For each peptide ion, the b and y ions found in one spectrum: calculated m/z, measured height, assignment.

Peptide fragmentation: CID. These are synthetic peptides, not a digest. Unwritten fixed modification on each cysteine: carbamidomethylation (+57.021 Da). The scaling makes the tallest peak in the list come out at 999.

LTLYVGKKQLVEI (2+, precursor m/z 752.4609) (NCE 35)
[215.139 7](b2) [261.145 43](y2) [328.223 56](b3) [360.213 149](y3) [365.229 12](y6++)
[388.239 30](b7++) [429.276 51](y7++) [452.287 80](b8++) [473.297 76](y4) [491.286 196](b4)
[507.321 135](y9++) [516.316 240](b9++) [572.858 148](b10++) [588.853 405](y10++) [590.355 232](b5)
[601.356 100](y5) [622.392 788](b11++) [645.395 614](y11++) [647.376 101](b6) [686.914 999](b12++)
[695.919 970](y12++) [729.451 687](y6) [775.471 21](b7) [857.545 153](y7) [903.566 147](b8)
[914.567 973](y8) [1013.635 691](y9) [1031.625 187](b9) [1144.709 340](b10) [1176.699 183](y10)
[1243.777 412](b11) [1289.783 56](y11) [1390.830 7](y12)

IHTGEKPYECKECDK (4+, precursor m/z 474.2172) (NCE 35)
[147.113 72](y1) [205.113 41](b4++) [227.107 7](y5+++) [251.150 763](b2) [262.140 22](y2)
[276.110 10](y4++) [323.465 3](y7+++) [333.682 80](b6++) [340.158 5](y5++) [352.198 95](b3)
[352.510 95](b9+++) [382.208 25](b7++) [405.854 5](b10+++) [409.219 16](b4) [420.173 657](y6++)
[422.170 50](y3) [463.740 27](b8++) [484.694 27](y7++) [495.883 29](y11+++) [514.890 89](y12+++)
[528.261 141](b9++) [538.262 211](b5) [551.213 218](y4) [566.226 98](y8++) [583.252 332](b14+++)
[594.259 536](y14+++) [608.277 39](b10++) [614.752 999](y9++) [666.357 61](b6) [678.800 29](y10++)
[679.308 58](y5) [743.321 24](y11++) [771.832 31](y12++) [822.356 28](y13++) [839.339 20](y6)
[968.381 17](y7)

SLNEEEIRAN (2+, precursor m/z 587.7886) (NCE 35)
[201.123 102](b2) [204.098 124](y2) [301.666 2](y5++) [315.166 54](b3) [360.199 999](y3)
[366.188 5](y6++) [444.209 148](b4) [473.283 431](y4) [486.243 160](b8++) [487.731 646](y8++)
[521.762 210](b9++) [544.273 45](y9++) [573.251 146](b5) [602.326 400](y5) [702.294 182](b6)
[731.368 481](y6) [815.378 306](b7) [860.411 247](y7) [971.479 421](b8) [974.454 380](y8)
[1042.516 263](b9) [1087.538 1](y9)

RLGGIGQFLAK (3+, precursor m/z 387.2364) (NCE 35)
[147.113 97](y1) [166.121 1](y3++) [218.150 169](y2) [239.655 117](y4++) [249.163 100](b5++)
[270.192 24](b2) [277.674 248](b6++) [303.684 133](y5++) [327.214 108](b3) [331.234 189](y3)
[332.195 999](y6++) [341.703 316](b7++) [384.235 15](b4) [415.238 197](b8++) [417.248 5](y8++)
[471.780 442](b9++) [478.302 524](y4) [497.319 751](b5) [502.300 5](y10++) [507.298 420](b10++)
[554.341 116](b6) [606.361 198](y5) [663.382 615](y6) [682.399 45](b7) [776.466 1](y7)
[829.468 21](b8) [942.552 1](b9)

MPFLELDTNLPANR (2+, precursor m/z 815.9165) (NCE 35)
[289.162 11](y2) [360.199 15](y3) [376.169 121](b3) [457.252 999](y4) [489.253 72](b4)
[507.272 2](y9++) [570.336 192](y5) [571.794 20](y10++) [618.296 182](b5) [628.336 8](y11++)
[684.379 156](y6) [701.870 39](y12++) [731.380 165](b6) [750.396 173](y13++) [785.426 273](y7)
[846.407 158](b7) [900.453 434](y8) [947.454 42](b8) [1013.537 426](y9) [1061.497 92](b9)
[1142.580 379](y10) [1174.581 580](b10) [1255.664 150](y11) [1271.634 13](b11) [1342.671 16](b12)
[1402.733 87](y12) [1456.714 29](b13) [1499.785 18](y13)